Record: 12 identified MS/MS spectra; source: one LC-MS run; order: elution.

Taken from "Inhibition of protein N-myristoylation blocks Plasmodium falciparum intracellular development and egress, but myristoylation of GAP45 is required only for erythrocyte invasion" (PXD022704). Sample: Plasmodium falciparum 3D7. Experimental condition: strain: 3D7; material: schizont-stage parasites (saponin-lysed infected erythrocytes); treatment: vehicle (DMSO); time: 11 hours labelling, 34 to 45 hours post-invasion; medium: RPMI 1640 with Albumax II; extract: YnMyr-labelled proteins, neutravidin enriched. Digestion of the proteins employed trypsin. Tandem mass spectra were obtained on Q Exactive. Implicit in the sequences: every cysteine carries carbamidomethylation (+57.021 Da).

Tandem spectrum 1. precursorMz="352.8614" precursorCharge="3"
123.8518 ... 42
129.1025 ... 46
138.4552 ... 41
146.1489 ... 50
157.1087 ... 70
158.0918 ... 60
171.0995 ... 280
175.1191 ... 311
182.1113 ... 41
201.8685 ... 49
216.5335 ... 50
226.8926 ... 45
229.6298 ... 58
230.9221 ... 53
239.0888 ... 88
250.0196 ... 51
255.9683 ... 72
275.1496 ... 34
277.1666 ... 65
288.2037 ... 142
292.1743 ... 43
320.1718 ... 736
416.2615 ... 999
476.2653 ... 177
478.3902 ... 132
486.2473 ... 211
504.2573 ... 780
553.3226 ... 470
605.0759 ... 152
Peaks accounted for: y1+ 175.12, y2+ 288.20, y3+ 416.26, y4+ 553.32, y4++ 277.17, b2+ 320.17, b4+ 504.26, y1-H2O+ 157.11, y1-NH3+ 158.09, b4-H2O+ 486.25, a2+ 292.17, a4+ 476.27
Possible identities:
1. RYPSHQLR (very strong)

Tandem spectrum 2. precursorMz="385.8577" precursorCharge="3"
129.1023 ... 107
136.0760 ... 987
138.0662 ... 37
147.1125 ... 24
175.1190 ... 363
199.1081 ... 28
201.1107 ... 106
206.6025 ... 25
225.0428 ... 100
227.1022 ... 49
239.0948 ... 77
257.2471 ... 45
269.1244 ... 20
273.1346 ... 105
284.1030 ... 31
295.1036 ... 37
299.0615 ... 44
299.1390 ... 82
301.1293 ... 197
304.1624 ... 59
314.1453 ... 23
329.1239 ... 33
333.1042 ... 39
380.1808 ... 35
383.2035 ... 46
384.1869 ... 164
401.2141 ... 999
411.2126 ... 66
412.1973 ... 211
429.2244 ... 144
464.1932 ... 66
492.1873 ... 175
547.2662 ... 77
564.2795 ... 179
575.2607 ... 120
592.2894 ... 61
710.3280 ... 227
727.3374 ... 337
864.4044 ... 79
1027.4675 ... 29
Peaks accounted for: y1+ 175.12, y2+ 304.16, y3+ 401.21, y3++ 201.11, y4+ 564.28, y5+ 727.34, y6+ 864.40, y7+ 1027.47, b3+ 429.22, b4+ 592.29, y3-H2O+ 383.20, y3-NH3+ 384.19, b3-H2O+ 411.21, b3-NH3+ 412.20, b3-NH3++ 206.60, b4-NH3+ 575.26, parent-NH3+++ 380.18, internal PE-CO 199.11, internal PE 227.10, internal YH-CO 273.13, internal YH 301.13, internal YHY 464.19, immonium Y 136.08
Possible identities:
1. KYHYYPER (very strong)

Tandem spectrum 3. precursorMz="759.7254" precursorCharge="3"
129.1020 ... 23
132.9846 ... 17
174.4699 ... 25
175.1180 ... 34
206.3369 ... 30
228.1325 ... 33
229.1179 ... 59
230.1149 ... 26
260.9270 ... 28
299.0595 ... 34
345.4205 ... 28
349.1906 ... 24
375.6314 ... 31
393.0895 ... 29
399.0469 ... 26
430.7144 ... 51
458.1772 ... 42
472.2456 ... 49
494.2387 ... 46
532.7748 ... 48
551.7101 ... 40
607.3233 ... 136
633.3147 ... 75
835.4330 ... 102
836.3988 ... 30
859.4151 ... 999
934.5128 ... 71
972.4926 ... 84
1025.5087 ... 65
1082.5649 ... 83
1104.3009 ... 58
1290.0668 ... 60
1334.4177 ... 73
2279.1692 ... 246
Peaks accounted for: y5+ 633.31, y7+ 859.42, y8+ 972.49, y17++ 1025.51, b2+ 228.13, b4+ 494.24, b5+ 607.32, b7+ 835.43, b8+ 934.51, y1-H2O+ 129.10, internal VE 229.12
Possible identities:
1. VQHEIVEVEEILPEDKNEK (strong)

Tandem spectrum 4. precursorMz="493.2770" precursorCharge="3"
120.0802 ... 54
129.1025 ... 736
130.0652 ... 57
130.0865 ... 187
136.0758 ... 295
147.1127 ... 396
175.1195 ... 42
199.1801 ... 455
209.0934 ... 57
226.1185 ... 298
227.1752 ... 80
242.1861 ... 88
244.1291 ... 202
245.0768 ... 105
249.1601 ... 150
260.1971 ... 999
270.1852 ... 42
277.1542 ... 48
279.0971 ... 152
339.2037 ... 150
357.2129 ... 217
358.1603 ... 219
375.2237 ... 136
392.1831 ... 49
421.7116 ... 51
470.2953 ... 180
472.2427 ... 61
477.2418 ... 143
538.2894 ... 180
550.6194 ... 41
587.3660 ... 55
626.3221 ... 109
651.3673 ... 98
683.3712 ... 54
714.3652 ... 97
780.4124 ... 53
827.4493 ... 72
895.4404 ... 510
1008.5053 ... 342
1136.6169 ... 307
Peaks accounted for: y1+ 147.11, y2+ 260.20, y3+ 375.22, y4+ 538.29, y5+ 651.37, y6+ 780.41, y7+ 895.44, y9+ 1136.62, y10++ 626.32, b2+ 227.18, b4+ 470.30, b7+ 827.45, y1-H2O+ 129.10, y1-NH3+ 130.09, y2-H2O+ 242.19, y3-H2O+ 357.21, a2+ 199.18, internal DK 244.13, internal DE 245.08, internal IY-CO 249.16, internal IY 277.15, internal YD 279.10, internal IDE 358.16, internal IYD 392.18, internal DKID 472.24, immonium Y 136.08
Possible identities:
1. ILDKIDEIYDIK (very strong)

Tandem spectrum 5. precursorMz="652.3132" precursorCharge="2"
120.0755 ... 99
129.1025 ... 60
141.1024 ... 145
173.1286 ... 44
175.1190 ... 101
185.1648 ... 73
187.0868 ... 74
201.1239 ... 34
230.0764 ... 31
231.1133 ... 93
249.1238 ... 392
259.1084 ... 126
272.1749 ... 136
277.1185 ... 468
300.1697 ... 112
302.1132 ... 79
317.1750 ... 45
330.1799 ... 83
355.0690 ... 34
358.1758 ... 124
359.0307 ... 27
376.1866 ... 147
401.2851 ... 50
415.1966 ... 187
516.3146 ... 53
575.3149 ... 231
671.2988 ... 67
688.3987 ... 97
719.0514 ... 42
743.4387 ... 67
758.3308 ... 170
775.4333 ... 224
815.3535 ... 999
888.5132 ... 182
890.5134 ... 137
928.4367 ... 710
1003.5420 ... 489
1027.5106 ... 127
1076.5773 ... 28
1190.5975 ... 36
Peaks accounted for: y1+ 175.12, y5+ 671.30, y6+ 758.33, y7+ 815.35, y8+ 928.44, y9+ 1027.51, b2+ 277.12, b3+ 376.19, b2-H2O+ 259.11, b3-H2O+ 358.18, a2+ 249.12
Possible identities:
1. EFVIGSSMFMR (very strong)
Apparently also in the isolation window: LWDLSLGETIR, 2+, precursor 651.86. Ions: b2+ 300.17, b3+ 415.20, y5+ 575.31, y6+ 688.40, y7+ 775.43, y8+ 888.51, y9+ 1003.54

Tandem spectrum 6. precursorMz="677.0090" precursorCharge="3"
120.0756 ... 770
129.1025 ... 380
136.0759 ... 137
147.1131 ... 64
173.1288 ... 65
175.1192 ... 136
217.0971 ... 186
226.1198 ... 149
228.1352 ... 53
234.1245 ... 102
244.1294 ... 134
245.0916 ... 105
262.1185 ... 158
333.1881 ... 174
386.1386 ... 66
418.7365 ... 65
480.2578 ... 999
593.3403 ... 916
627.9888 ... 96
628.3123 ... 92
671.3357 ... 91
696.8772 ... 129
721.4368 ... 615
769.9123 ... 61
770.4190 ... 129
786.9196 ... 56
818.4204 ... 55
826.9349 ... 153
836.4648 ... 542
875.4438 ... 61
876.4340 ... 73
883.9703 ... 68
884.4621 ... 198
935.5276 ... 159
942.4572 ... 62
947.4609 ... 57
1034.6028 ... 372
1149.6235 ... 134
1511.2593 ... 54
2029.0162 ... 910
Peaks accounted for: y1+ 175.12, y3+ 333.19, y4+ 480.26, y5+ 593.34, y6+ 721.44, y7+ 836.46, y7++ 418.74, y8+ 935.53, y9+ 1034.60, y10+ 1149.62, y12++ 696.88, y13++ 770.42, y15++ 884.46, y16+++ 627.99, b2+ 262.12, y14-H2O++ 818.42, y15-H2O++ 875.44, b2-NH3+ 245.09, a2+ 234.12, parent-NH3+++ 671.34, parent+ 2029.02, internal DK 244.13
Possible identities:
1. FNNNFDKDVVDKIFSAR (very strong)

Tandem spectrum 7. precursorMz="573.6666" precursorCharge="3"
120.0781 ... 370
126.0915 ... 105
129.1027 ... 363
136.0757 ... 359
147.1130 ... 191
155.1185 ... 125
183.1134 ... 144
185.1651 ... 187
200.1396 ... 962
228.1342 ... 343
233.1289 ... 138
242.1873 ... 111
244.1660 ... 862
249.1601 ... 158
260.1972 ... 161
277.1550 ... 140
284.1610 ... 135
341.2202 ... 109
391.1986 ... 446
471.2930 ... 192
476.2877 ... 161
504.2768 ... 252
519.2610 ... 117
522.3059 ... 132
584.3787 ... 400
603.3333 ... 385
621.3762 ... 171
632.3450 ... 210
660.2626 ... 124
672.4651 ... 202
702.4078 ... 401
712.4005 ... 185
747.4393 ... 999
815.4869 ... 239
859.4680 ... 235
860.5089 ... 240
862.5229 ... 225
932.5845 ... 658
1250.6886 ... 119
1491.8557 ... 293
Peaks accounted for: y1+ 147.11, y2+ 244.17, y4+ 471.29, y5+ 584.38, y6+ 747.44, y10+ 1250.69, y12+ 1491.86, b2+ 228.13, b3+ 341.22, b6+ 712.40, b7+ 859.47, y1-H2O+ 129.10, a2+ 200.14, internal LK 242.19, internal LY-CO 249.16, internal LY 277.16, internal YLN 391.20, immonium F 120.08, immonium Y 136.08
Possible identities:
1. NILKENFLYLNIPK (very strong)

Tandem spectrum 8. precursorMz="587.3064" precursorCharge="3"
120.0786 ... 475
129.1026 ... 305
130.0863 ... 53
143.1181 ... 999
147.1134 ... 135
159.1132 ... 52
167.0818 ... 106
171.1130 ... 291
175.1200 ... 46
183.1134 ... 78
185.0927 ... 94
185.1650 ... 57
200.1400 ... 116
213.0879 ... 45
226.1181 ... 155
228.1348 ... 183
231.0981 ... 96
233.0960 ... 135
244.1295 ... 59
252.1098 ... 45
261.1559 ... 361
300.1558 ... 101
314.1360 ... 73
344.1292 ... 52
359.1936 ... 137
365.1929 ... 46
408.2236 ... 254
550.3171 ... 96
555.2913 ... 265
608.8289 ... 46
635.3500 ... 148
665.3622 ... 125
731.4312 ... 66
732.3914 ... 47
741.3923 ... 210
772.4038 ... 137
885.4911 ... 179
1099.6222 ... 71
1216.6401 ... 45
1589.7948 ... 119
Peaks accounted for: y1+ 147.11, y2+ 261.16, y3+ 408.22, y5+ 635.35, y6+ 772.40, y7+ 885.49, y9+ 1099.62, y9++ 550.32, y11++ 665.36, y13+ 1589.79, b2+ 171.11, b3+ 300.16, y1-H2O+ 129.10, y1-NH3+ 130.09, y2-NH3+ 244.13, a2+ 143.12, internal NI-CO 200.14, internal TE-H2O 213.09, internal NI 228.13, internal TE 231.10, internal MT 233.10, internal HN 252.11, internal LHN 365.19, immonium F 120.08
Possible identities:
1. GIEMTETILHNIFNK (very strong)

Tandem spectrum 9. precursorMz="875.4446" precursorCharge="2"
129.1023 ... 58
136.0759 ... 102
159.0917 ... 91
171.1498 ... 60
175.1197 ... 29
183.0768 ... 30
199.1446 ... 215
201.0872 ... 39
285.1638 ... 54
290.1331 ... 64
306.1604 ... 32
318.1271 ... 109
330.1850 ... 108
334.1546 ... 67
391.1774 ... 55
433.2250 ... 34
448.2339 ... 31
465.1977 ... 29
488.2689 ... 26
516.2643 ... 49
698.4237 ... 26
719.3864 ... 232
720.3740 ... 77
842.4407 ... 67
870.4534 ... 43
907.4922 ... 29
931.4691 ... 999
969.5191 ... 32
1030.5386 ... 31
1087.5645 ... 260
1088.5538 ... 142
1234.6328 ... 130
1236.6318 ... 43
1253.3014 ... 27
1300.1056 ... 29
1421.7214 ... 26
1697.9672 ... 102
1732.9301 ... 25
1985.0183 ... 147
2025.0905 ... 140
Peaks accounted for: y1+ 175.12, y3+ 448.23, y6+ 719.39, y8+ 931.47, y9+ 1030.54, y10+ 1087.56, y11+ 1234.63, b2+ 199.14, b3+ 330.19, b4+ 516.26, a2+ 171.15, a4+ 488.27, internal MW-CO 290.13, internal WF-CO 306.16, internal MW 318.13, internal WF 334.15, internal WFG 391.18, internal MWF 465.20, immonium W 159.09
Possible identities:
1. VVMWFGVPDSLACIR (very strong)

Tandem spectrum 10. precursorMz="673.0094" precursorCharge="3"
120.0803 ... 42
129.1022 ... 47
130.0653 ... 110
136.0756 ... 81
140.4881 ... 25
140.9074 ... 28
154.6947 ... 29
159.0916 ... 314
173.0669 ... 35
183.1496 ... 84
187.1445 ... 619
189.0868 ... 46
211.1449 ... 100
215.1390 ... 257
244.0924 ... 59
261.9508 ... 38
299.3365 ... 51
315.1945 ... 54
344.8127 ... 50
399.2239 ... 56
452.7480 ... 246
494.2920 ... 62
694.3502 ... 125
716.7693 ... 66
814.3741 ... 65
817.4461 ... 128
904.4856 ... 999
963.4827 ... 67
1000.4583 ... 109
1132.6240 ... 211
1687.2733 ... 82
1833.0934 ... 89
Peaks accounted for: y5+ 694.35, y7+ 904.49, y7++ 452.75, b2+ 189.09, b7+ 814.37, b8+ 1000.46, internal LP-CO 183.15, internal LP 211.14, internal NE 244.09, immonium Y 136.08, immonium W 159.09
Possible identities:
1. TSNEPVWWLPIINEYR (strong)

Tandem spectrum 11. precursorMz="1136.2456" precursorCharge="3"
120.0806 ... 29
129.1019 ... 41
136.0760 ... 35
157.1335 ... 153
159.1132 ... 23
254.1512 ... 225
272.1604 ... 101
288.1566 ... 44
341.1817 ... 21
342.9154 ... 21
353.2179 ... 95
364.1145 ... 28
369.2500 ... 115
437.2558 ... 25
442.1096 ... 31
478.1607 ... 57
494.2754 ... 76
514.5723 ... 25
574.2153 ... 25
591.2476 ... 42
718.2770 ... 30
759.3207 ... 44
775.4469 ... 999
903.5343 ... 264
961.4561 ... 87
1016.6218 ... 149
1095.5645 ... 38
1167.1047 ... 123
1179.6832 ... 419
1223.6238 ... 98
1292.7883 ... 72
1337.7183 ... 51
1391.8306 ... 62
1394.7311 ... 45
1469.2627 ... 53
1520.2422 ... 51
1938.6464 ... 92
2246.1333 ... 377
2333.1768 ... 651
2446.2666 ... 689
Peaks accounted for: y3+ 437.26, y4+ 494.28, y7+ 775.45, y8+ 903.53, y9+ 1016.62, y10+ 1179.68, y11+ 1292.79, y12+ 1391.83, y19+ 2246.13, y20+ 2333.18, y20++ 1167.10, y21+ 2446.27, y21++ 1223.62, y24++ 1394.73, b3+ 272.16, b9+ 961.46, b3-H2O+ 254.15, b4-H2O+ 353.22, a2+ 157.13, internal SVT 288.16, internal TM[Oxidation]D 364.11, internal TM[Oxidation]DN 478.16, immonium F 120.08, immonium Y 136.08
Possible identities:
1. AISVTM[Oxidation]DNILSGFENEYDVIYLKPLAGVYR (strong)

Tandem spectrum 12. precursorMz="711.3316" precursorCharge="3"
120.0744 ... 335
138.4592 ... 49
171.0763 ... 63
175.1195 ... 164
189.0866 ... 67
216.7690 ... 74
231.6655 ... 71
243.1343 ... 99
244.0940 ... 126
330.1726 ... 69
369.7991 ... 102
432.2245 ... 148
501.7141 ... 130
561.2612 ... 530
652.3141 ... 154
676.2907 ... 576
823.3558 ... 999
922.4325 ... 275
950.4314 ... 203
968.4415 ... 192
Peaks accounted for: y1+ 175.12, y3+ 432.22, y4+ 561.26, y5+ 676.29, y6+ 823.36, y7+ 922.43, b2+ 189.09, b8+ 968.44, b2-H2O+ 171.08, b8-H2O+ 950.43, internal EL 243.13, internal DQ 244.09
Possible identities:
1. TSELFDQFLEVFDEQER (very strong)